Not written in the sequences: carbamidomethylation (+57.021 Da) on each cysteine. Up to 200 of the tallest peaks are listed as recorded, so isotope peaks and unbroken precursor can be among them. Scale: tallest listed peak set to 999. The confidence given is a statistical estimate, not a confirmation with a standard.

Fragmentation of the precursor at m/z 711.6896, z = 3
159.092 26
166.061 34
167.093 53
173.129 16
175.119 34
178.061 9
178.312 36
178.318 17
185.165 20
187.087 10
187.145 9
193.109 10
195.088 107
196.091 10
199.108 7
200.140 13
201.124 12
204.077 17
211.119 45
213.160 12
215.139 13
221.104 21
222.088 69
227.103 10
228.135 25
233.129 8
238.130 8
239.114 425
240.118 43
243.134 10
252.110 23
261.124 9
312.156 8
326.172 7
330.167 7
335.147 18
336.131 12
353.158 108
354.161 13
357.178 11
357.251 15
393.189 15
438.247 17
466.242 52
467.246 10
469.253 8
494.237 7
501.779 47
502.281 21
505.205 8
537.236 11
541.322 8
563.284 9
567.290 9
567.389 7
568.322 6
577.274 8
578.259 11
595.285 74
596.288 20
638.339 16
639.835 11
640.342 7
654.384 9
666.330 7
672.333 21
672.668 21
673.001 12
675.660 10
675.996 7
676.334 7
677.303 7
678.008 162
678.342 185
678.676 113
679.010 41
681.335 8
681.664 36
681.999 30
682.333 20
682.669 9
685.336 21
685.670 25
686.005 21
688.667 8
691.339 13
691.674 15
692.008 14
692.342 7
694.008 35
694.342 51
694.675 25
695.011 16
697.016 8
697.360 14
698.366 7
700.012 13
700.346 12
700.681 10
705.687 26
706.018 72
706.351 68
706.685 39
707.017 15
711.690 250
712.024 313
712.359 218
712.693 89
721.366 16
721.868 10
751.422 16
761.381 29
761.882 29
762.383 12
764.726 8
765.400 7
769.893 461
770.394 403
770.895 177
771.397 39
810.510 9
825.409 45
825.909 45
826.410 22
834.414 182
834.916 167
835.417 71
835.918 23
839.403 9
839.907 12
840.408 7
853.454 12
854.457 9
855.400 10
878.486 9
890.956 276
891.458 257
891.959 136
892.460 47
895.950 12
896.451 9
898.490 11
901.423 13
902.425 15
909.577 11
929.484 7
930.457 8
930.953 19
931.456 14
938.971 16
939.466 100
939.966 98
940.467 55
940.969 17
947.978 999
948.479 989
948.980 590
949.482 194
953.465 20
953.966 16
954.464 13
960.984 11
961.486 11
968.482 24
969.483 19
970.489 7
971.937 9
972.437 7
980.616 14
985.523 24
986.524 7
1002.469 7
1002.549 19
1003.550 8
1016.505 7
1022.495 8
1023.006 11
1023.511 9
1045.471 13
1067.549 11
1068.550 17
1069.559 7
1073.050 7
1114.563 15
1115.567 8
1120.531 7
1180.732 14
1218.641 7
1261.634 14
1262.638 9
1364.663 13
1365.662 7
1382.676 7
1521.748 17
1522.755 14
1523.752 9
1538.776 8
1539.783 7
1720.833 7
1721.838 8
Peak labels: 175.119 y1, 541.322 y4, 1002.549 y8, 501.779 y8++, 639.835 y10++, 721.366 y11++, 1538.776 y12, 769.893 y12++, 834.414 y13++, 890.956 y14++, 947.978 y15++, 1016.505 y16++, 678.008 y16+++, 239.114 b2, 353.158 b3, 466.242 b4, 595.285 b5, 855.400 b7, 1002.469 b8, 638.339 y5-NH3, 751.422 y6-NH3, 898.490 y7-NH3, 985.523 y8-NH3, 1114.563 y9-NH3, 1261.634 y10-NH3, 1521.748 y12-NH3, 761.381 y12-NH3++, 825.409 y13-H2O++, 938.971 y15-H2O++, 939.466 y15-NH3++, 221.104 b2-H2O, 335.147 b3-H2O, 336.131 b3-NH3, 577.274 b5-H2O, 578.259 b5-NH3, 211.119 a2, 438.247 a4, 567.290 a5, 705.687 precursor-H2O+++, 706.018 precursor-NH3+++, 711.690 precursor+++, 199.108 internal EP-CO, 200.140 internal NL-CO, 215.139 internal LE-CO, 227.103 internal EP, 228.135 internal NL, 233.129 internal PY-CO, 243.134 internal LE, 252.110 internal HN, 261.124 internal PY, 357.178 internal NLE, 494.237 internal HNLE, 537.236 internal EPYF, 240.118 b2 isotope, 354.161 b3 isotope, 467.246 b4 isotope, 502.281 y8++ isotope, 596.288 b5 isotope, 640.342 y10++ isotope, 678.342 y16+++ isotope, 678.676 y16+++ 2nd isotope, 679.010 y16+++ 3rd isotope, 706.351 precursor-NH3+++ isotope, 706.685 precursor-NH3+++ 2nd isotope, 707.017 precursor-NH3+++ 3rd isotope, 712.024 precursor+++ isotope, 712.359 precursor+++ 2nd isotope, 712.693 precursor+++ 3rd isotope, 721.868 y11++ isotope, 761.882 y12-NH3++ isotope, 762.383 y12-NH3++ 2nd isotope, 770.394 y12++ isotope, 770.895 y12++ 2nd isotope, 771.397 y12++ 3rd isotope, 825.909 y13-H2O++ isotope, 826.410 y13-H2O++ 2nd isotope, 834.916 y13++ isotope, 835.417 y13++ 2nd isotope, 835.918 y13++ 3rd isotope, 891.458 y14++ isotope, 891.959 y14++ 2nd isotope, 892.460 y14++ 3rd isotope, 939.966 y15-NH3++ isotope, 940.467 y15-NH3++ 2nd isotope, 940.969 y15-NH3++ 3rd isotope, 948.479 y15++ isotope, 948.980 y15++ 2nd isotope, 949.482 y15++ 3rd isotope, 986.524 y8-NH3 isotope, 1003.550 y8 isotope, 1115.567 y9-NH3 isotope, 1262.638 y10-NH3 isotope, 1522.755 y12-NH3 isotope, 1523.752 y12-NH3 2nd isotope, 1539.783 y12 isotope
Putative IDs:
  THNLEPYFESFINN[Ammonia-loss]LRR: unlikely, 35%
  THNLEPYFESFIN[Ammonia-loss]NLRR: unlikely, 35%
  other: unlikely, 30%
The fragments leave the site open.
Observed mass: 2132.047 Da

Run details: The sample analysed here came from Homo sapiens. Proteins were digested with trypsin. How were the ions fragmented? By HCD.